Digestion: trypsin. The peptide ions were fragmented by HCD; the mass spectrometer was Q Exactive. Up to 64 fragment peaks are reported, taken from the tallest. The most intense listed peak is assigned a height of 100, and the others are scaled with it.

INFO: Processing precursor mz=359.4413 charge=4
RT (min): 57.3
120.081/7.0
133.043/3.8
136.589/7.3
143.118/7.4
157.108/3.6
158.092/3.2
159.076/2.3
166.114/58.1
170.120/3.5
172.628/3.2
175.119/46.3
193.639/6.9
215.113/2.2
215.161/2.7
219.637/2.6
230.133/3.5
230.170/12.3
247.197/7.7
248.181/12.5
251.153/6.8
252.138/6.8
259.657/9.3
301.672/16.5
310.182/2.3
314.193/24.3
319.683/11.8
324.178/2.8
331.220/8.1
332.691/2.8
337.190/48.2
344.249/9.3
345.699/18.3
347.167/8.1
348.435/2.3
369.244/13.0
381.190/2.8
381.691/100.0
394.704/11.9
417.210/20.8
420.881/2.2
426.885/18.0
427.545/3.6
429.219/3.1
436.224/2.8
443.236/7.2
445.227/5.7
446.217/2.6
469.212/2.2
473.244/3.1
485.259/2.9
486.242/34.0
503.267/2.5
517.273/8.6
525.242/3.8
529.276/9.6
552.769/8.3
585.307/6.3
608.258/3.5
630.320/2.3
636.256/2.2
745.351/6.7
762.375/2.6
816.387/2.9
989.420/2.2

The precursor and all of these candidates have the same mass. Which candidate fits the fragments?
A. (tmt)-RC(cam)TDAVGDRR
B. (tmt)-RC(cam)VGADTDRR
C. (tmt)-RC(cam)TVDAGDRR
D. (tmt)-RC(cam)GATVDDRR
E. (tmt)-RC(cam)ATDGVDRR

Choice A ((tmt)-RC(cam)TDAVGDRR). Matched b and y ions: 17 for A, 8 for B, 12 for C, 8 for D and 10 for E.

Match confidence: near certain
Ion assignments: C(cam) immonium 133.043, y1-H2O+ 157.108, y1-NH3+ 158.092, y2++ 166.114, y1+ 175.119, b1++ 193.639, y3-NH3++ 215.113, tag ion 230.170, y4++ 252.138, y5++ 301.672, y2-NH3+ 314.193, b3++ 324.178, y2+ 331.220, y6++ 337.190, b4++ 381.691, y7++ 394.704, b5++ 417.210, b9+++ 420.881, y3-NH3+ 429.219, y8-H2O++ 436.224, y8++ 445.227, y4-H2O+ 485.259, y4-NH3+ 486.242, y4+ 503.267, y9++ 525.242, b2-NH3+ 529.276, b8++ 552.769, y5-NH3+ 585.307, b3-NH3+ 630.320, b4-NH3+ 745.351, b4+ 762.375, b5-NH3+ 816.387